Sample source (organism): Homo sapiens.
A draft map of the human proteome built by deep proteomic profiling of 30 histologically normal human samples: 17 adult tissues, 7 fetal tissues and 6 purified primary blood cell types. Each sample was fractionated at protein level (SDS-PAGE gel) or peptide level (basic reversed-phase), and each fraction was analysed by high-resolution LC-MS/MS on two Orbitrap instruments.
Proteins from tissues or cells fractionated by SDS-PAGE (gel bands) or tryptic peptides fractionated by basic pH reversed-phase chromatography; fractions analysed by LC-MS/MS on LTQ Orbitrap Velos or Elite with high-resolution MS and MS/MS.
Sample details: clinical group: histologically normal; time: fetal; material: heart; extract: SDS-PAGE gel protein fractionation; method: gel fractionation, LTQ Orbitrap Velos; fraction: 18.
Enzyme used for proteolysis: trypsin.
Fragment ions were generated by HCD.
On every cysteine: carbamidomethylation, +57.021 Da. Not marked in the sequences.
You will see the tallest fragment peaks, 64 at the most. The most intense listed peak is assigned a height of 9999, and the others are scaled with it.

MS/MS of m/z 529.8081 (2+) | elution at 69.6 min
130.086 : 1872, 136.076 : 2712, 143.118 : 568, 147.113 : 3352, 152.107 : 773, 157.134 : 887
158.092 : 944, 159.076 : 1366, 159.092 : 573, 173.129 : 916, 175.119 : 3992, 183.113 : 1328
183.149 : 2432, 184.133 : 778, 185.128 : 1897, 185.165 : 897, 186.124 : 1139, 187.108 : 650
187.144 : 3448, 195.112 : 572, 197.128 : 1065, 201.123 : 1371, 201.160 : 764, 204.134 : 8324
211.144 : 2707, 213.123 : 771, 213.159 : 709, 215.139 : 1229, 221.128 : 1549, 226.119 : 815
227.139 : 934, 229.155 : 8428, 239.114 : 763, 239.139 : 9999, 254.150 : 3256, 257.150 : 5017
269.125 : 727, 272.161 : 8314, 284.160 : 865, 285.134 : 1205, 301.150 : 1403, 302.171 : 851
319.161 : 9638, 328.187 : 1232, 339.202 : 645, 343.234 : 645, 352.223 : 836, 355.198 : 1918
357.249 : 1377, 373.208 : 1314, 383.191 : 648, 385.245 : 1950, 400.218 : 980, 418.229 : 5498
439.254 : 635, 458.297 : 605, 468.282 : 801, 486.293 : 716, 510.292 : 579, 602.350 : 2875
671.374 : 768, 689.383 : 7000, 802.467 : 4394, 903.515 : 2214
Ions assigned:
130.09: y1-NH3
147.11: y1
157.13: int AL-CO
159.08: int SA
173.13: int LS-CO
183.11: int LS-H2O
185.13: int AL
185.17: int LV-CO
186.12: y2-H2O
187.11: y2-NH3
187.14: int TL-CO
197.13: int TL-H2O
201.12: int LS
204.13: y2
213.16: int LV
215.14: int TL
229.16: a2
239.14: b2-H2O
254.15: int LSA-H2O
257.15: b2
272.16: int LSA
284.16: int TLS-H2O
301.15: y3-H2O
302.17: int TLS
319.16: y3
328.19: int LVD
352.22: b3-H2O
373.21: int TLSA
385.25: int LSAL
400.22: y4-H2O
418.23: y4
439.25: b4-H2O
510.29: b5-H2O
602.35: y6
671.37: y7-H2O
689.38: y7
802.47: y8
903.52: y9
Sequences that fit:
1) (+42.01)-LTLSALVDGK, 99%
PTMs: acetylation on the N-terminus
Error: -0.3 ppm
Backbone bonds with an ion: 8 of 9
Taxon: Homo sapiens
Observed mass: 1057.602 Da
Residues the ladder does not order: A5-L6